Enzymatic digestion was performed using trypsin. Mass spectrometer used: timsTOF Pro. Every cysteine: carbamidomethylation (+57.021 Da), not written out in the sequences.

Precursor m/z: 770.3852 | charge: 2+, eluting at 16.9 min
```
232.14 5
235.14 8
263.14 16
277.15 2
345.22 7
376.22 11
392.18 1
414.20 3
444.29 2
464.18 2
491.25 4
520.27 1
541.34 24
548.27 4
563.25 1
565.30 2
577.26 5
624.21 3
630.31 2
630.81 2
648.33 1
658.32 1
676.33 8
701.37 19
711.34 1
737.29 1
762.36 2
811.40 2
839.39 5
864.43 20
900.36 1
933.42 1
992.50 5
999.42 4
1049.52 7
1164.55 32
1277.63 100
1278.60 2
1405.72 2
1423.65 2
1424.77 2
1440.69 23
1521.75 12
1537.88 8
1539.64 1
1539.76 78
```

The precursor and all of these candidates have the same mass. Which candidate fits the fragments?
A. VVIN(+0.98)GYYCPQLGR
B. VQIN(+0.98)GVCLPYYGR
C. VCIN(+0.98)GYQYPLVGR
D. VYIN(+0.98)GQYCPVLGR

D, that is, VYIN(+0.98)GQYCPVLGR. The b and y ion matches total 3 for A, 2 for B, 5 for C and 18 for D.

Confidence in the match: 0.99
Annotated peaks: 232.14 y2, 345.22 y3, 444.29 y4, 541.34 y5, 701.37 y6, 864.43 y7, 992.50 y8, 1049.52 y9, 1164.55 y10, 1277.63 y11, 1440.69 y12, 263.14 b2, 376.22 b3, 491.25 b4, 548.27 b5, 676.33 b6, 839.39 b7, 999.42 b8, 630.81 y11-NH3(2+), 1423.65 y12-NH3, 658.32 b6-H2O, 235.14 a2, 648.33 a6, 811.40 a7, 1539.76 precursor, 277.15 int YI, 392.18 int YIN(+0.98), 414.20 int IN(+0.98)GQ, 464.18 int N(+0.98)GQY